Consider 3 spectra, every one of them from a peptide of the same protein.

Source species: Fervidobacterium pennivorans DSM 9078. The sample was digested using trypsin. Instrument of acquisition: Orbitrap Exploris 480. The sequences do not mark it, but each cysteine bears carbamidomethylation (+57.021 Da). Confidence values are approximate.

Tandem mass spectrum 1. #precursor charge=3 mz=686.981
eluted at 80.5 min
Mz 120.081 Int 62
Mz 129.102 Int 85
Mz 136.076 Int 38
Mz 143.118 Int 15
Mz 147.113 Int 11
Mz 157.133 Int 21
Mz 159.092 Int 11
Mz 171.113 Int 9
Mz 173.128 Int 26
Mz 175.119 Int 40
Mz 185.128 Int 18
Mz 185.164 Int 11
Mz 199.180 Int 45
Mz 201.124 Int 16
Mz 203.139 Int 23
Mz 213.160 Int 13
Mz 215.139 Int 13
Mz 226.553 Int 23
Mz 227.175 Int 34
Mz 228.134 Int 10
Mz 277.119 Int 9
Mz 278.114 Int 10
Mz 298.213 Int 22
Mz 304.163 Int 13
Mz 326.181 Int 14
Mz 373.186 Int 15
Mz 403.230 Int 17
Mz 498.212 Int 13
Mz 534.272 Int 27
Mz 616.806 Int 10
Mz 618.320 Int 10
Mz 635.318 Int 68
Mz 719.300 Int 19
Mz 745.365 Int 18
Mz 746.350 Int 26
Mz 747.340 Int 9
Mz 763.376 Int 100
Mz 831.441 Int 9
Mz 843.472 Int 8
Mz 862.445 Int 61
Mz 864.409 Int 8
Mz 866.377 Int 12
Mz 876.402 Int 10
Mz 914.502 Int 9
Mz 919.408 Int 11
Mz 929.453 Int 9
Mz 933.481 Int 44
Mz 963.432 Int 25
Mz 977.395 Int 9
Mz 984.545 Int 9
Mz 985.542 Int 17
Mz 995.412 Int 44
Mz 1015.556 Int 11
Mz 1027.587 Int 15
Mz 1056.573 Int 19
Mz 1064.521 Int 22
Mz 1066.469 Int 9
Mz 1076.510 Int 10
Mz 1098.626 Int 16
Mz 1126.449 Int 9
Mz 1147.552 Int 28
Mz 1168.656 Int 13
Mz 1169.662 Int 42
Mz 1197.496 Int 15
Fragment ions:
m/z 763.376: y6
m/z 635.318: y5
m/z 120.081: Imm-F
m/z 862.445: y7
m/z 995.412: b9
m/z 933.481: y8
m/z 175.119: y1
m/z 534.272: y4
m/z 746.350: y6-NH3
m/z 1064.521: y9
m/z 719.300: b7
m/z 745.365: y6-H2O
m/z 403.230: y3
m/z 1197.496: b11
m/z 143.118: int. AV-CO
m/z 373.186: y6-H2O^2
m/z 304.163: y2
m/z 498.212: b9^2
m/z 866.377: b8
m/z 228.134: int. VQ
m/z 277.119: int. FE
m/z 1126.449: b10
m/z 171.113: int. AV
m/z 977.395: b9-H2O
Sequences that fit:
1) MDKTGADFEMAVQTMVER | very strong

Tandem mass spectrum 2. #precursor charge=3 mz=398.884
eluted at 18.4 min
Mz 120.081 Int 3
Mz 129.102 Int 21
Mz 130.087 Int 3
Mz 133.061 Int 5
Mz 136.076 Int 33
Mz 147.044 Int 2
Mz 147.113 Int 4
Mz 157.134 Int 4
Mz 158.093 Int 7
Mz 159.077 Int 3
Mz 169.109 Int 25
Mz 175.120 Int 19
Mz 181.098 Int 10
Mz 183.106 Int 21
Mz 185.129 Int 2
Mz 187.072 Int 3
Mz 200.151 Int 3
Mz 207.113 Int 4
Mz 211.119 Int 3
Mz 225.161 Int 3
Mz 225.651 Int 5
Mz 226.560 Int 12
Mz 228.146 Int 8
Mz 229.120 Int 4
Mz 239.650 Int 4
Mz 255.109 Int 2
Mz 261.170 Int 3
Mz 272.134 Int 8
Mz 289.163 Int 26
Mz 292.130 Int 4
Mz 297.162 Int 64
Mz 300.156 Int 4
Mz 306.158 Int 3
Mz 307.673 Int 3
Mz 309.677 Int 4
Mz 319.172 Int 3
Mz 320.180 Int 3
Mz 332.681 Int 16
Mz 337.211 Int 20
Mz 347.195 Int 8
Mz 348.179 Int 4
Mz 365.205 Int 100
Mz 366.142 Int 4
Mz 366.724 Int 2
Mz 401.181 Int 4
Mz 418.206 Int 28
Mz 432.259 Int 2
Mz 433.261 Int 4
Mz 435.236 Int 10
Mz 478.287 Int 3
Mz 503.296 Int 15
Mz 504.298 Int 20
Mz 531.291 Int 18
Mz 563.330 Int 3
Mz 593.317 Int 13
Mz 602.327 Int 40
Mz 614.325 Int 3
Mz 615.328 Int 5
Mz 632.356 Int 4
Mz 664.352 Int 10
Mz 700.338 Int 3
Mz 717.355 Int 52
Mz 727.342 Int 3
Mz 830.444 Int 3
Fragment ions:
m/z 365.205: b3
m/z 297.162: b5^2
m/z 717.355: y6
m/z 602.327: y5
m/z 418.206: y3
m/z 289.163: y2
m/z 183.106: b3^2
m/z 337.211: a3
m/z 175.120: y1
m/z 531.291: y4
m/z 332.681: b6^2
m/z 593.317: b5
m/z 664.352: b6
m/z 347.195: b3-H2O
m/z 272.134: y2-NH3
m/z 228.146: b2
m/z 158.093: y1-NH3
m/z 348.179: b3-NH3
m/z 300.156: int. IDA
m/z 239.650: b4^2
m/z 229.120: int. ID
m/z 401.181: y3-NH3
m/z 157.134: int. AL-CO
m/z 830.444: y7
m/z 478.287: b4
m/z 200.151: a2
m/z 187.072: int. DA
m/z 159.077: int. DA-CO
m/z 211.119: b2-NH3
m/z 185.129: int. AL
Sequences that fit:
1) RAHIDALENR | very strong

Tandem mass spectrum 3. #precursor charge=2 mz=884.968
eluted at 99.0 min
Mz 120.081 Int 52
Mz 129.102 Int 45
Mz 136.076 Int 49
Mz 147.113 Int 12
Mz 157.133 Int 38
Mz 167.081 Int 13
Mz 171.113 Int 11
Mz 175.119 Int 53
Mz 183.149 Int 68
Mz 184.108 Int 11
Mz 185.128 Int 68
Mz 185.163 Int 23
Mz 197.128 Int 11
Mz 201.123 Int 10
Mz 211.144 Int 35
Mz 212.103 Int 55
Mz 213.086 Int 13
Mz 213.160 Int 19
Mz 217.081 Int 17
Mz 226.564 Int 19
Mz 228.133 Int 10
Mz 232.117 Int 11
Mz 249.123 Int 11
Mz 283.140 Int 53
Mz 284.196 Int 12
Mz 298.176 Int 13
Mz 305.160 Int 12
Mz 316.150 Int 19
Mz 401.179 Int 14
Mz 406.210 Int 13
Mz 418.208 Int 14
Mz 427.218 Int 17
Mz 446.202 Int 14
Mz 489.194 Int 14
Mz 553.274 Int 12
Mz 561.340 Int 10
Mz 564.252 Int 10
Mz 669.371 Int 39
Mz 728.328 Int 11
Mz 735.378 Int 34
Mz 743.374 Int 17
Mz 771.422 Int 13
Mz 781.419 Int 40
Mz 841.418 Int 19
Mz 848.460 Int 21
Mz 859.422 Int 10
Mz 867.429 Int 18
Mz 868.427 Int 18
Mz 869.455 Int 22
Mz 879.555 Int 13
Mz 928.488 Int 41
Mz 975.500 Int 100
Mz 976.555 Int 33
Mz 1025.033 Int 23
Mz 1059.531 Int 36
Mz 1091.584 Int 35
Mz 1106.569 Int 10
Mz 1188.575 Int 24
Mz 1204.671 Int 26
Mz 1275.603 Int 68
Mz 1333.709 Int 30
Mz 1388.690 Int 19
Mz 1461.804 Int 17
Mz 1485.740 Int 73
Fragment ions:
m/z 1485.740: y13
m/z 185.128: b2
m/z 1275.603: y11
m/z 175.119: y1
m/z 120.081: Imm-F
m/z 136.076: Imm-Y
m/z 928.488: y8
m/z 781.419: y7
m/z 157.133: a2
m/z 1059.531: y9
m/z 1188.575: y10
m/z 1388.690: y12
m/z 743.374: y13^2
m/z 427.218: int. PLSE
m/z 298.176: int. PLS
m/z 284.196: b3
m/z 561.340: y5
Sequences that fit:
1) ALVPLSEMFGYATTLR | very strong

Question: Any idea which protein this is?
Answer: Elongation factor G (fusA, H9UDA0).

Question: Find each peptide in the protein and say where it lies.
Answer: MDKTGADFEMAVQTMVER (141-158), RAHIDALENR (629-638), ALVPLSEMFGYATTLR (646-661).

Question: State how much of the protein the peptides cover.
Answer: Of 692 residues, they cover 44 (6%).